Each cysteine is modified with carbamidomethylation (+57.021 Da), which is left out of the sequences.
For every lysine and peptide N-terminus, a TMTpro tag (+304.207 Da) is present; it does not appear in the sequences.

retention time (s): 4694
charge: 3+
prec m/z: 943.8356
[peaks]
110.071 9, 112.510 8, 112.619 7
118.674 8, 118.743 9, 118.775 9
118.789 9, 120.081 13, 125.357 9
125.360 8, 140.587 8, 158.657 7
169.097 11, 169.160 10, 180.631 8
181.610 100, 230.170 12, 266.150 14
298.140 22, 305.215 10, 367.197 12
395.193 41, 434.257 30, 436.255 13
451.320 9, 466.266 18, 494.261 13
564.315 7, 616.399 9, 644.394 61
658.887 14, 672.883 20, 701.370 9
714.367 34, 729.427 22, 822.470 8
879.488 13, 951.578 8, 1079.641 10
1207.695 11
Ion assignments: 644.394 is b3, 395.193 is int(PPAE), 714.367 is y7, 434.257 is b1, 298.140 is int(PAE), 729.427 is b10²⁺, 672.883 is b9²⁺, 266.150 is int(PPA), 494.261 is int(PPAEV), 879.488 is b12²⁺, 436.255 is int(PPIQ), 1207.695 is b8, 1079.641 is b7, 305.215 is intact tag, 701.370 is int(PPIQQH), 110.071 is imm(H), 616.399 is a3, 822.470 is b11²⁺, 951.578 is b6, 564.315 is int(PPIQQ)
Peptide call: EPLPPIQQHIWNMLNPPAEVTT 0.90
Mods: only the fixed ones | Molecular formula: C123[13C]7H202N30[15N]2O36S | Calculated mass: 2828.4856 Da | Error: -0.2 ppm | Share of listed intensity explained: 56% | Protein: X-ray repair cross-complementing protein 5 (XRCC5, P13010) | Observed mass: 2828.485 Da | Peptide ends: one end was not made by the enzyme | Stretches of unproven order: P2-L3, P4-I6, M13-N15, P16-T22

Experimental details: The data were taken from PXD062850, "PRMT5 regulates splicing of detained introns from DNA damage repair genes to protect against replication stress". Sample species: Homo sapiens. Recorded for this sample: material: Merkel cell carcinoma cells. Proteins were cut into peptides with trypsin. Acquisition details: instrument Orbitrap Eclipse, fragmentation HCD.